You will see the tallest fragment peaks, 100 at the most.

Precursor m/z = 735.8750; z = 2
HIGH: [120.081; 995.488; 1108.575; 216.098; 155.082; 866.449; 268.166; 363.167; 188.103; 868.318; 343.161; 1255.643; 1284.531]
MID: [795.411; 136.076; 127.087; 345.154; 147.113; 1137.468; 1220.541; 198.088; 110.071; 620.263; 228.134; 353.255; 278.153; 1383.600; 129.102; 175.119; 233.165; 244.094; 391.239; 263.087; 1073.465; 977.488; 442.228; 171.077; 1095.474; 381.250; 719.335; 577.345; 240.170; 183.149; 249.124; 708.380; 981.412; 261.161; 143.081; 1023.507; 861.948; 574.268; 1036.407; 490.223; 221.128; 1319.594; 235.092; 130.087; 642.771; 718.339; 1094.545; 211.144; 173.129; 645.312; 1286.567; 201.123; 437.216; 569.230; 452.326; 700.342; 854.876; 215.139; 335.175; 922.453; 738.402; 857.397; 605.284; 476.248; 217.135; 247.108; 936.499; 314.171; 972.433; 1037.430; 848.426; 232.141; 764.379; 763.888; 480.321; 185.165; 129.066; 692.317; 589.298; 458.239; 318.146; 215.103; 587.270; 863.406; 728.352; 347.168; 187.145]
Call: NTFLEASMSVIMK
Confidence in the match: 99%
Modified residues: none
Precursor error: +6.5 ppm
Bond coverage: 9 of 12
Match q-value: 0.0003
Species: Rattus norvegicus
Precursor neutral mass: 1469.735 Da
Residues the ladder does not order: N1-T2, M8-V10
Identified fragments:
- 147.113: y1
- 278.153: y2
- 391.239: y3
- 708.380: y6
- 795.411: y7
- 866.449: y8
- 995.488: y9
- 1108.575: y10
- 1255.643: y11
- 216.098: b2
- 363.167: b3
- 476.248: b4
- 129.102: y1-H2O
- 130.087: y1-NH3
- 977.488: y9-H2O
- 198.088: b2-H2O
- 345.154: b3-H2O
- 458.239: b4-H2O
- 188.103: a2
- 335.175: a3
- 221.128: internal-TF-CO
- 233.165: internal-FL-CO
- 249.124: internal-TF
- 261.161: internal-FL
- 314.171: internal-LEA
- 318.146: internal-MSV
- 120.081: immonium F

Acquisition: The sample was prepared from Rattus norvegicus. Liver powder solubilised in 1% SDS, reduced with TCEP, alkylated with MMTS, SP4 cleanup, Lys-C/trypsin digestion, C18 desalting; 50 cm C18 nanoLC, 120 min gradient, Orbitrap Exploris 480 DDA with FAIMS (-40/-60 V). Experimental condition: strain: BXH6 recombinant inbred; material: liver; genotype: wild type. Digest: trypsin. The spectra come from Orbitrap Exploris 480, and fragmentation was by HCD.